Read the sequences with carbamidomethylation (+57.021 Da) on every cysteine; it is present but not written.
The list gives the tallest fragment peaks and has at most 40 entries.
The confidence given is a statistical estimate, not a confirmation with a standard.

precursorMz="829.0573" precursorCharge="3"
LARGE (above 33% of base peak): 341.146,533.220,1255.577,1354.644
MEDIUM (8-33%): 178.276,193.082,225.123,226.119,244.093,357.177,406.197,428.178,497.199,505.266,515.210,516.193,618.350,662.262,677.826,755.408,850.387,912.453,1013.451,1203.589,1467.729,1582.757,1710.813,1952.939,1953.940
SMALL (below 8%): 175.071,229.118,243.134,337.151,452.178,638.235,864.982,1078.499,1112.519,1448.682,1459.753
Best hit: (ac)-TVYVIHPNCEVLDQLEPQDSS - 80%
Observed mass: 2484.150 Da
Fragment ions: y_2-H2O 175.071, y_2 193.082, b_2-H2O 225.123, internal-PQ 226.119, internal-EV 229.118, b_2 243.134, internal-DQ 244.093, internal-PQD 341.146, internal-LDQ 357.177, b_3 406.197, internal-PQDS 428.178, b_4 505.266, y_5-H2O 515.210, y_5-NH3 516.193, y_5 533.220, b_5 618.350, y_6 662.262, b_11^2+ 677.826, b_6 755.408, b_15^2+ 912.453, b_10 1255.577, b_11 1354.644, b_12 1467.729, b_13 1582.757, b_14 1710.813, b_16 1952.939, b_16 isotope 1953.940

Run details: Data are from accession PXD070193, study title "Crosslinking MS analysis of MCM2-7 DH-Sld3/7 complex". Sample species: Saccharomyces cerevisiae. Conditions of this sample: run type: fraction series; material: purified MCM2-7 double hexamer-Sld3/Sld7 protein complex; treatment: BS3 crosslinking; dose: 5 mM BS3; extract: tryptic peptides, size exclusion enriched crosslinked peptides; fraction: SEC fraction 8. Digested with trypsin. The peptides were measured on Orbitrap Fusion Lumos.